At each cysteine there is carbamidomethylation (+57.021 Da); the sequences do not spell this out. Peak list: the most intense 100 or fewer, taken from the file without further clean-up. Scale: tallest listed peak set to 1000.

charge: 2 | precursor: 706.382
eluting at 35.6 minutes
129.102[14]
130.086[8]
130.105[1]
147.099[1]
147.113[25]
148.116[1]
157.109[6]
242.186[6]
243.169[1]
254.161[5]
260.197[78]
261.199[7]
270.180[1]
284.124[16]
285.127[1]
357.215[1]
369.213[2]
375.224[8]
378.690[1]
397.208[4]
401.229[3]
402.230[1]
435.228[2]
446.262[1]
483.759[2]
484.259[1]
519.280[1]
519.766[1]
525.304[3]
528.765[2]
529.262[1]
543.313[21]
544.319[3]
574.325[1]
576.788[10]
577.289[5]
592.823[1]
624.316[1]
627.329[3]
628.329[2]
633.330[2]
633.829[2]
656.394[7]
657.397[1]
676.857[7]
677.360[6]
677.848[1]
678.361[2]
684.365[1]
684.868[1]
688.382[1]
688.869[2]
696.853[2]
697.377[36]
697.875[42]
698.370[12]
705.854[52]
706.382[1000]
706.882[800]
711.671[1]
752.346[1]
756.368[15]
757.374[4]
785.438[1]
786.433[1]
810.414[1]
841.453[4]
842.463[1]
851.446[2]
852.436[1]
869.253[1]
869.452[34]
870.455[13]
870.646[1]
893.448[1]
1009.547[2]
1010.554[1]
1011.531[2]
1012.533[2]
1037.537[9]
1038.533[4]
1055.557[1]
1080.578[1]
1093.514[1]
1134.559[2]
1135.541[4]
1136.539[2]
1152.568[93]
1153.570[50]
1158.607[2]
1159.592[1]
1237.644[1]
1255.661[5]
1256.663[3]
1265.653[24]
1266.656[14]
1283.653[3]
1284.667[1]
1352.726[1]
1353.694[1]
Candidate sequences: {"RPFPEELPADLK": "almost certain"}
Mods: none | Stretches of unproven order: P4-E5
Matched peaks:
ion	m/z
y1	147.113
y2	260.197
y3	375.224
y4	446.262
y5	543.313
y6	656.394
y7	785.438
y9	1011.531
y10	1158.607
y11	1255.661
b2	254.161
b3	401.229
b5	627.329
b6	756.368
b6^2+	378.690
b7	869.452
b7^2+	435.228
b8^2+	483.759
b9	1037.537
b9^2+	519.280
b10	1152.568
b10^2+	576.788
b11	1265.653
b11^2+	633.330
y1-H2O	129.102
y1-NH3	130.086
y2-H2O	242.186
y2-NH3	243.169
y3-H2O	357.215
y5-H2O	525.304
y11-H2O	1237.644
b7-H2O	851.446
b10-H2O	1134.559
b10-NH3	1135.541
a7	841.453
a9	1009.547
prec-H2O^2+	697.377
prec-NH3^2+	697.875
prec^2+	706.382
int PAD	284.124
int LPAD	397.208
y1-H2O 13C	130.105
y1 13C	148.116
y2 13C	261.199
int PAD 13C	285.127
b3 13C	402.230
b8^2+ 13C	484.259
y5 13C	544.319
b10^2+ 13C	577.289
b5 13C	628.329
b11^2+ 13C	633.829
y6 13C	657.397
prec^2+ 13C	706.882
b6 13C	757.374
a7 13C	842.463
b7 13C	870.455
a9 13C	1010.554
y9 13C	1012.533
b9 13C	1038.533
b10-NH3 13C	1136.539
b10 13C	1153.570
y11 13C	1256.663
b11 13C	1266.656

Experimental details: Sample details: run type: standard. Fragmentation mode: HCD. Source: synthetic peptides.